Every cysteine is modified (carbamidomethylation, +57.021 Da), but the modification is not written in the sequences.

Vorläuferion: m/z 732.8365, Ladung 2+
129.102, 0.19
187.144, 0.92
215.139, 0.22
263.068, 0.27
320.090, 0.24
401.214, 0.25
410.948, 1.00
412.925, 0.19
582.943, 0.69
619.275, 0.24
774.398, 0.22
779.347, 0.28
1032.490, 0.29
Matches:
  DM(+15.99)GLEEAGIETQR - good, 90%
Modifications: oxidation on M2; Theoretical neutral mass: 1463.6562 Da; Share of listed intensity explained: 20%; Bonds covered: 4 of 12; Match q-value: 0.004; Precursor neutral mass: 1463.658 Da
Fragment annotation:
774.398  y7
1032.490  y9 +EE
263.068  b2 +DM(+15.99)
320.090  b3 +G

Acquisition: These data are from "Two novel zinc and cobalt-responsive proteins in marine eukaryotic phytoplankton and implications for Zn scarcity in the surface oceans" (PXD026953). The study asks how marine diatoms respond at the proteome level to scarce zinc and cobalt, and identifies two Zn/Co responsive proteins (ZCRP-A and ZCRP-B). In this dataset, Thalassiosira pseudonana cultures grown with added zinc (no cobalt) or with a range of added cobalt (no zinc) were analysed by label-free global proteomics. Enzymatic digestion was performed using trypsin. The instrument was Q Exactive.